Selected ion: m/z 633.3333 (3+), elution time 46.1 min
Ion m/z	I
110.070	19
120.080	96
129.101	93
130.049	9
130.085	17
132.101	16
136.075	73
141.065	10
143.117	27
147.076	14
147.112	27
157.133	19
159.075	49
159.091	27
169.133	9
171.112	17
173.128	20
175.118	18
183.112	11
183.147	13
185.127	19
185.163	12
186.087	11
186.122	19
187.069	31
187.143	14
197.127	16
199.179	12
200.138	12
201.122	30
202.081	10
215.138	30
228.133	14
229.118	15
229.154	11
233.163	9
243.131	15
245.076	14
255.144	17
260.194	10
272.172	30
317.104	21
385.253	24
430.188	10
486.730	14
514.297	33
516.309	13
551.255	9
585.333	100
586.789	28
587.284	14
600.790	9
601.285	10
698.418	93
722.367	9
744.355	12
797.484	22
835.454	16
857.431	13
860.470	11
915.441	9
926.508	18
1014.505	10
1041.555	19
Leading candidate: DAGKEDKLDEVLAEIPR
Est. probability: 99%
Alternatives: none found
Mods: none
Formula: C81H136N22O30
Mass error: -0.6 ppm
Measured neutral mass: 1896.978 Da
Order not fixed by the main ion series: D1-A2, G3-K7
Peak labels: 159.075 is a2, 175.118 is y1, 187.069 is b2, 255.144 is y2-NH3, 272.172 is y2, 385.253 is y3, 486.730 is b9++, 514.297 is y4, 551.255 is b10++, 585.333 is y5, 600.790 is b11++, 698.418 is y6, 744.355 is b7, 797.484 is y7, 857.431 is b8, 1041.555 is y9

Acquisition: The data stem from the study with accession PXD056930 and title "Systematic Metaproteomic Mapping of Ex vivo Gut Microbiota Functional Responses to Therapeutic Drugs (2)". Experimental condition: organism: human gut metagenome; material: feces (ex vivo cultured gut microbiota). The proteins underwent trypsin digestion. Recorded with HCD fragmentation (instrument: Orbitrap Exploris 480).